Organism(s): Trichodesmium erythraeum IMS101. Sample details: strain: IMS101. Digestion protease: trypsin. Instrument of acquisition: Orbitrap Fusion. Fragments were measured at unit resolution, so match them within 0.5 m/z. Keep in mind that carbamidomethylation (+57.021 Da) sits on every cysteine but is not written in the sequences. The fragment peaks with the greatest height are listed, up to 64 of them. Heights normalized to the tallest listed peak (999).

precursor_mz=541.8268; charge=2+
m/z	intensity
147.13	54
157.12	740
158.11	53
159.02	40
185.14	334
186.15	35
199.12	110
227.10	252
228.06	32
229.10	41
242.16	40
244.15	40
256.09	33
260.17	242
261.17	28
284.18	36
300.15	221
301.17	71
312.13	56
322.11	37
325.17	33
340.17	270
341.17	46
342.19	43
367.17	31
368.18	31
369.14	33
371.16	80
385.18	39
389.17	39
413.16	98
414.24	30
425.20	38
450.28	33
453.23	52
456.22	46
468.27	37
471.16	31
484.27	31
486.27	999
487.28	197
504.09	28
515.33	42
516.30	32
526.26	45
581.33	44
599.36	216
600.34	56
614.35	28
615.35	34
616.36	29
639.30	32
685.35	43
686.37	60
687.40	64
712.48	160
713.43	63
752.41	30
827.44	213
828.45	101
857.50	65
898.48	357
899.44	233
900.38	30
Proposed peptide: ALADLLPEIK
Posterior probability: 0.99
PTMs: none | Formula: C50H87N11O15 | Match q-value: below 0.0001 | Observed mass: 1081.639 Da
Interpreted peaks: 147.13 y1; 260.17 y2; 389.17 y3; 486.27 y4; 599.36 y5; 300.15 y5^2; 712.48 y6; 827.44 y7; 898.48 y8; 185.14 b2; 256.09 b3; 371.16 b4; 484.27 b5; 242.16 y2-H2O; 468.27 y4-H2O; 581.33 y5-H2O; 157.12 a2; 456.22 a5; 487.28 y4 13C; 600.34 y5 13C; 713.43 y6 13C; 828.45 y7 13C; 899.44 y8 13C